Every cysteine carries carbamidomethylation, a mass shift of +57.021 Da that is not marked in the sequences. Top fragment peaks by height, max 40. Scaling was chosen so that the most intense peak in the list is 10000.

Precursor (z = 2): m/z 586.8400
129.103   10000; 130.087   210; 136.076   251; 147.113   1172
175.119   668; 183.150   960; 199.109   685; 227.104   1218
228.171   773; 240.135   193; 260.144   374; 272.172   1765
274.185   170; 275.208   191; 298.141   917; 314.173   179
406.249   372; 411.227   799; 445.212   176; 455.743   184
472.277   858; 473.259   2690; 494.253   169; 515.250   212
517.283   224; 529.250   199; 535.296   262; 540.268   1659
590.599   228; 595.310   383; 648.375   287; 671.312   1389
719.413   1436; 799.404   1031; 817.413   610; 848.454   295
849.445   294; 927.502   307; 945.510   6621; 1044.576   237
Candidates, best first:
  KVPEALEMKK, probability 0.99
PTMs: none | Chemical formula: C52H93N13O15S | Calculated mass: 1171.6635 Da | Mass error: +1.7 ppm | Share of listed intensity explained: 74% | Protein match: Gamma-aminobutyric acid receptor subunit alpha-3 (GABRA3, P34903) | Protein positions: 373-382 | Observed mass: 1171.665 Da
Marked peaks:
129.103   10000 (y1-18); 130.087   210 (y1-17); 136.076   251 (?); 147.113   1172 (y1)
175.119   668 (?); 183.150   960 (?); 199.109   685 (?); 227.104   1218 (?)
228.171   773 (b2); 240.135   193 (?); 260.144   374 (?); 272.172   1765 (?)
274.185   170 (?); 275.208   191 (y2); 298.141   917 (internal PEA); 314.173   179 (internal EAL)
406.249   372 (y3); 411.227   799 (internal PEAL); 445.212   176 (internal ALEM); 455.743   184 (?)
472.277   858 (?); 473.259   2690 (y8^2); 494.253   169 (?); 515.250   212 (?)
517.283   224 (y4-18); 529.250   199 (?); 535.296   262 (y4); 540.268   1659 (internal PEALE)
590.599   228 (?); 595.310   383 (?); 648.375   287 (y5); 671.312   1389 (internal PEALEM)
719.413   1436 (y6); 799.404   1031 (?); 817.413   610 (?); 848.454   295 (y7)
849.445   294 (?); 927.502   307 (y8-18); 945.510   6621 (y8); 1044.576   237 (y9)

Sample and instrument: The sample was taken from Homo sapiens. The proteins underwent trypsin digestion. MS2 fragmentation method: HCD.